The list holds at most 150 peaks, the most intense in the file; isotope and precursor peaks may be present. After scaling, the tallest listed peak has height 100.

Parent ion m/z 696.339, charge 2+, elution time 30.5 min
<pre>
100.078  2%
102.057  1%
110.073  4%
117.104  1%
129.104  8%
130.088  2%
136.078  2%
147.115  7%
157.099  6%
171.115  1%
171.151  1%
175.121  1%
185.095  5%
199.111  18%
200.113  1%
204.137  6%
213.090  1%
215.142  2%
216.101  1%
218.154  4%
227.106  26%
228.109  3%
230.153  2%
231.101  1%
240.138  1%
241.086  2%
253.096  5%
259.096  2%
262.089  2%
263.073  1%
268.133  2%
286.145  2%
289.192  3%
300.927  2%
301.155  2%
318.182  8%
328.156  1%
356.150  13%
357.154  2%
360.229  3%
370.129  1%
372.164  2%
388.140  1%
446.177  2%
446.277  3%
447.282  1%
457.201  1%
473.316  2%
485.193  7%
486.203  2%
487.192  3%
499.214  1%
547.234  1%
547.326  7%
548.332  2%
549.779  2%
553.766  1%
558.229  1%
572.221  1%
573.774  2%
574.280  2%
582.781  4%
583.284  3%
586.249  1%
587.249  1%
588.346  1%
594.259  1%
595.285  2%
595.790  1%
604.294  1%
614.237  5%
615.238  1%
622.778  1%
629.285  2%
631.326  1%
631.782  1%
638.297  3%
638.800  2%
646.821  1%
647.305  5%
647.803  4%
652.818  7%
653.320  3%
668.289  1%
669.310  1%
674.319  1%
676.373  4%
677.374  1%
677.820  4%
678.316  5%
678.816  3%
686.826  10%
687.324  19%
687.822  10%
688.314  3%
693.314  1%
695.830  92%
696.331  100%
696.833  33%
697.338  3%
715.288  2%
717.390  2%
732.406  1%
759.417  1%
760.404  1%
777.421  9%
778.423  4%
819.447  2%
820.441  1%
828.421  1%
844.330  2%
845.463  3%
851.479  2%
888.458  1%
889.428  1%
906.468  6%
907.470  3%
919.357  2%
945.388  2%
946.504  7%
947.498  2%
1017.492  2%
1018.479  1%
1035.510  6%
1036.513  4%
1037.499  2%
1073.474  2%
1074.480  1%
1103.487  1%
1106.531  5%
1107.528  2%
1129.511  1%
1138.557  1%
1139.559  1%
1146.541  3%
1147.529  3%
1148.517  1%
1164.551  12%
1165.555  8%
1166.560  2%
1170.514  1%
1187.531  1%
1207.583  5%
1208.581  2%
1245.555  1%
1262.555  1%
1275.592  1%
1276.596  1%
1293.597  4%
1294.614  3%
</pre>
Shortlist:
1. SPTC[Carbamidomethyl]TQEDIAAAK (99%)
PTMs: carbamidomethylation on C4; Monoisotopic mass: 1390.6398 Da; Intensity explained: 18%; Bond coverage: 11 of 12; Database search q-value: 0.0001; Source protein: Probable manganese-dependent inorganic pyrophosphatase (ppaC, A0AAW8RHB5); Residues: 155-167; Taxon: Carnobacterium divergens; Observed mass: 1390.663 Da
Interpreted peaks:
- imm(E), 102.057
- y(1)-H2O, 129.104
- y(1)-NH3, 130.088
- y(1), 147.115
- a(2), 157.099
- b(2), 185.095
- y(2), 218.154
- b(3)-H2O, 268.133
- b(3), 286.145
- y(3), 289.192
- y(4), 360.229
- b(4), 446.177
- y(5), 473.316
- y(10)++, 553.766
- y(6), 588.346
- y(11)-H2O++, 595.285
- y(11)-H2O++ iso1, 595.790
- y(11)++, 604.294
- y(12)++, 652.818
- y(12)++ iso1, 653.320
- parent-H2O++, 687.324
- parent-H2O++ iso1, 687.822
- y(7), 717.390
- y(8)-NH3, 828.421
- b(8), 919.357
- y(9), 946.504
- y(9) iso1, 947.498
- b(10), 1103.487
- y(10), 1106.531
- y(10) iso1, 1107.528
- y(11), 1207.583
- y(11) iso1, 1208.581
- b(12), 1245.555

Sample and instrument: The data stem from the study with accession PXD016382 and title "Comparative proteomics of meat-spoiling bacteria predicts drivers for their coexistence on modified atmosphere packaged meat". Sample conditions: material: bacterial cells; medium: meat simulation medium; time: exponential growth phase. Proteolysis: trypsin. The instrument in this experiment was Q Exactive HF-X; ions were fragmented by HCD.